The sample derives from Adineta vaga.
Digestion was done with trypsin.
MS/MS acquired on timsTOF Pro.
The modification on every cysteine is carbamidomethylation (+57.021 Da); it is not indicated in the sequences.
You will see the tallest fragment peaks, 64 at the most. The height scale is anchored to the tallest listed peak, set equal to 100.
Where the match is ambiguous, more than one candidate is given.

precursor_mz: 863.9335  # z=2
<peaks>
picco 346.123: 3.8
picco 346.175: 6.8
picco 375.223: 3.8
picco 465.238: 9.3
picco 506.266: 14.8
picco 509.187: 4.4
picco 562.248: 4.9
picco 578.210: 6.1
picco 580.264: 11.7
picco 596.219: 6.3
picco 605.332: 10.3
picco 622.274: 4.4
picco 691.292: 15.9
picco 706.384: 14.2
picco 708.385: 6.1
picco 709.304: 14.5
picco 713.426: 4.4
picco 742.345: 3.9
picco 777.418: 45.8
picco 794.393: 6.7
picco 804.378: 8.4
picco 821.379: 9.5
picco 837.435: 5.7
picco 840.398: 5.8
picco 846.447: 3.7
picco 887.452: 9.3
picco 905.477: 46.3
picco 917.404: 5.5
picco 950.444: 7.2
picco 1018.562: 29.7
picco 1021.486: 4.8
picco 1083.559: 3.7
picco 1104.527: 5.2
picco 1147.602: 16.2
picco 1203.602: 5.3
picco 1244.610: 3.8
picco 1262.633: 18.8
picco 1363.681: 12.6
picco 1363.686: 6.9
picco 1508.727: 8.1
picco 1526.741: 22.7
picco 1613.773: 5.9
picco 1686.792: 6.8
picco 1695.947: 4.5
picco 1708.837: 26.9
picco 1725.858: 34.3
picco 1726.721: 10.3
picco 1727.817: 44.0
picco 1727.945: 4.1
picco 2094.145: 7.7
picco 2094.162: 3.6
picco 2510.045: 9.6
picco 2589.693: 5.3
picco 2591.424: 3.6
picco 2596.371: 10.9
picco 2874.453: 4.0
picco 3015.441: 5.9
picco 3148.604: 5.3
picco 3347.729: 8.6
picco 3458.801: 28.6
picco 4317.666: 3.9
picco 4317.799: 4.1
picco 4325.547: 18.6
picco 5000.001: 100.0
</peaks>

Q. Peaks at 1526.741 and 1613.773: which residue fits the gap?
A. The difference is 87.032, which corresponds to serine (S), residue mass 87.032.

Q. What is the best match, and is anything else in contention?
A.
* LSYTDELQATVMEVK (99%)

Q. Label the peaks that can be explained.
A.
mz,ion
346.123,int(TDE)
346.175,b3-H2O
375.223,y3
465.238,b4
506.266,y4
509.187,int(YTDE)
562.248,b5-H2O
580.264,b5
605.332,y5
691.292,b6-H2O
706.384,y6
709.304,b6
777.418,y7
804.378,b7-H2O
905.477,y8
950.444,b8
1018.562,y9
1021.486,b9
1104.527,b10-H2O
1147.602,y10
1244.610,y11-H2O
1262.633,y11
1363.681,y12
1508.727,y13-H2O
1526.741,y13
1613.773,y14

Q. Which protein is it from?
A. Eukaryotic translation initiation factor 5B (XAT740_LOCUS28897, A0A815DV22, Adineta ricciae), residues 735 to 749 (not unique: other genes encoding it, 11).

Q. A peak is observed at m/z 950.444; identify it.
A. The peak at m/z 950.444 comes from b8, that is, the first 8 residues (LSYTDELQ), charge 1+.

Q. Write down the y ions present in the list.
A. y3, y4, y5, y6, y7, y8, y9, y10, y11, y12, y13 and y14.